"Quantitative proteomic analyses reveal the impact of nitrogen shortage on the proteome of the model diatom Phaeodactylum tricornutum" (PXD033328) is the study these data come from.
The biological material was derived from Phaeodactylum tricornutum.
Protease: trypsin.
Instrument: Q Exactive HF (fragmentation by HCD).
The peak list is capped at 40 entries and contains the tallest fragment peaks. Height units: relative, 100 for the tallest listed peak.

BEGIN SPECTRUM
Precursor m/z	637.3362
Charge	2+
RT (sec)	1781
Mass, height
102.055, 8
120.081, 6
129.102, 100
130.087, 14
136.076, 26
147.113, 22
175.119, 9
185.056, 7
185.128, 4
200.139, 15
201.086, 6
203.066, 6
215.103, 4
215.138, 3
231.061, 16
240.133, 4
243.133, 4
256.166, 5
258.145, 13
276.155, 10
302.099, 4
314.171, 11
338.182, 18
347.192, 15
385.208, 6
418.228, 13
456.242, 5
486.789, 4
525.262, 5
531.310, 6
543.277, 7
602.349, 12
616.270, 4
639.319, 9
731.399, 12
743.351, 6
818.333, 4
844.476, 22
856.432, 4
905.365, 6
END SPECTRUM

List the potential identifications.
1. DDAKLEALAAEK: firm, 99%

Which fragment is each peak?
[(102.055, "imm E"), (129.102, "y1-18"), (130.087, "y1-17"), (147.113, "y1"), (185.128, "internal-AL"), (200.139, "internal-AK"), (201.086, "internal-EA"), (203.066, "a2"), (215.138, "internal-LE-28"), (231.061, "b2"), (243.133, "internal-LE"), (256.166, "internal-ALA"), (258.145, "y2-18"), (276.155, "y2"), (302.099, "b3"), (314.171, "internal-LEA"), (347.192, "y3"), (385.208, "internal-EALA"), (418.228, "y4"), (486.789, "y9(2+)"), (525.262, "b5-18"), (531.310, "y5"), (543.277, "b5"), (602.349, "y6"), (731.399, "y7"), (743.351, "b7"), (844.476, "y8"), (856.432, "b8")]

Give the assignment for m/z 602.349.
m/z: 602.349 | Ion: y6 | Description: the last 6 residues (ALAAEK), charge 1+

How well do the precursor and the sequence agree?
Calc. m/z 637.3353, error +1.3 ppm.

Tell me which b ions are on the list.
b2, b3, b5, b7 and b8.

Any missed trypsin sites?
missed=1; after K4.